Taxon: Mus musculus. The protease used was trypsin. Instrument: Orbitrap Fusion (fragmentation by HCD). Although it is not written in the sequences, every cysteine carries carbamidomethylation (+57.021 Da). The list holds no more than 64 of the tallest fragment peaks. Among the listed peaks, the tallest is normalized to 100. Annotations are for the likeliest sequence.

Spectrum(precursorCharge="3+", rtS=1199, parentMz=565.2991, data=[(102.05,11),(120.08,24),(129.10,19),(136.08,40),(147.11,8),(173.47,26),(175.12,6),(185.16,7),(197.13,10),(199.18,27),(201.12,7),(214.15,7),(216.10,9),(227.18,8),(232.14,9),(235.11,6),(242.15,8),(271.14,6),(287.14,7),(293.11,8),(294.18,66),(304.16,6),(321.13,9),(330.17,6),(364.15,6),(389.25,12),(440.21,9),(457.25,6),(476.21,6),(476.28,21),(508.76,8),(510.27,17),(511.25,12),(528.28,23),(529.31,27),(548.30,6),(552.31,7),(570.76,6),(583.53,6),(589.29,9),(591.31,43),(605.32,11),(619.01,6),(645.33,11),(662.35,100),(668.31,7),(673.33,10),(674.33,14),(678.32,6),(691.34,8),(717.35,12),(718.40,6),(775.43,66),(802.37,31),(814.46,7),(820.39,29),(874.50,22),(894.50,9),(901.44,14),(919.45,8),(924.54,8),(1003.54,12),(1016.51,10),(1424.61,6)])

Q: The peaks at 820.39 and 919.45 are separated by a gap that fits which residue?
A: Observed difference: 99.06. Matching residue: valine (V). Residue mass: 99.07.

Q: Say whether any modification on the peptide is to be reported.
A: Yes, it is modified: a diglycine remnant of ubiquitin on K13.

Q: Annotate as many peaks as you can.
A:
- 147.11: y1
- 389.25: y2
- 476.28: y3
- 591.31: y4
- 662.35: y5
- 775.43: y6
- 874.50: y7
- 1003.54: y8
- 242.15: b2
- 528.28: b5
- 691.34: b6
- 820.39: b7
- 919.45: b8
- 129.10: y1-H2O
- 440.21: b4-NH3
- 510.27: b5-H2O
- 511.25: b5-NH3
- 673.33: b6-H2O
- 802.37: b7-H2O
- 901.44: b8-H2O
- 214.15: a2
- 201.12: internal IS
- 216.10: internal SQ
- 235.11: internal AY
- 287.14: internal SQA
- 293.11: internal YE
- 330.17: internal SK[GG]
- 364.15: internal AYE
- 102.05: Imm-E
- 136.08: Imm-Y

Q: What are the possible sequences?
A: QISQAYEVLADSK[GG]K [99%]

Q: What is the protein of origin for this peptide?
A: DnaJ homolog subfamily A member 1 (Dnaja1, P63037), residues 47 to 60.

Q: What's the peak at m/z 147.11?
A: mz=147.11; ion=y1; description=the last residue (K), charge 1+

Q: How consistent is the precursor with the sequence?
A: The error is +4.2 ppm relative to the theoretical m/z of 565.2967.

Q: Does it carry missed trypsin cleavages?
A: There are none.